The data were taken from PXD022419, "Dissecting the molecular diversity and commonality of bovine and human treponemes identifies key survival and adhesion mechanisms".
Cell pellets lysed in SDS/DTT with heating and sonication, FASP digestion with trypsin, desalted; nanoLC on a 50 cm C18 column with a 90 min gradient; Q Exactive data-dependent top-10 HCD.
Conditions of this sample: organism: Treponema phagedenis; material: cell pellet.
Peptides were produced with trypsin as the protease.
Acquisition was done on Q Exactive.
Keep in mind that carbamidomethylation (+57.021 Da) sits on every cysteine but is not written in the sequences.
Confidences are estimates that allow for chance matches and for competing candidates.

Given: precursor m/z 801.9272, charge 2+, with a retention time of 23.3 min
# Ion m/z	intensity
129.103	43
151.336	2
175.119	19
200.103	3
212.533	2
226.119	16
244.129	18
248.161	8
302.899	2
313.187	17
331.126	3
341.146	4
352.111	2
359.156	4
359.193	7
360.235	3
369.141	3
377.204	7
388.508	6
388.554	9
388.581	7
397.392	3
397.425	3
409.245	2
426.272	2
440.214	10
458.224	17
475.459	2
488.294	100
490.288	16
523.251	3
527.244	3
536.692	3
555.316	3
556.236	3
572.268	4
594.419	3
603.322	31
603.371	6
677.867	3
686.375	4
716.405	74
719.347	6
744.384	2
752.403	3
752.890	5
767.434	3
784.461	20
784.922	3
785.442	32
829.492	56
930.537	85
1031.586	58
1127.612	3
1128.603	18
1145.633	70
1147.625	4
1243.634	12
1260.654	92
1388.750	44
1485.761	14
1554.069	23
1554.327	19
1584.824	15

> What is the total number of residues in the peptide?
Residue count: 15.

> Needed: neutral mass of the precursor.
1601.840 Da, from (m/z − 1.00728) × 2.

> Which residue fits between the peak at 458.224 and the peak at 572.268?
The gap amounts to 114.044; the matching residue is asparagine (N) at residue mass 114.043.

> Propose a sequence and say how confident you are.
VDKDNTTIIDGAGKR, probability 99%

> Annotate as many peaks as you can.
m/z 175.119: y1
m/z 360.235: y3
m/z 488.294: y5
m/z 603.322: y6
m/z 716.405: y7
m/z 829.492: y8
m/z 930.537: y9
m/z 1031.586: y10
m/z 1145.633: y11
m/z 1260.654: y12
m/z 1388.750: y13
m/z 458.224: b4
m/z 572.268: b5
m/z 1127.612: y11-H2O
m/z 1128.603: y11-NH3
m/z 1485.761: y14-H2O
m/z 440.214: b4-H2O
m/z 244.129: internal DK
m/z 331.126: internal DNT
m/z 359.156: internal DKD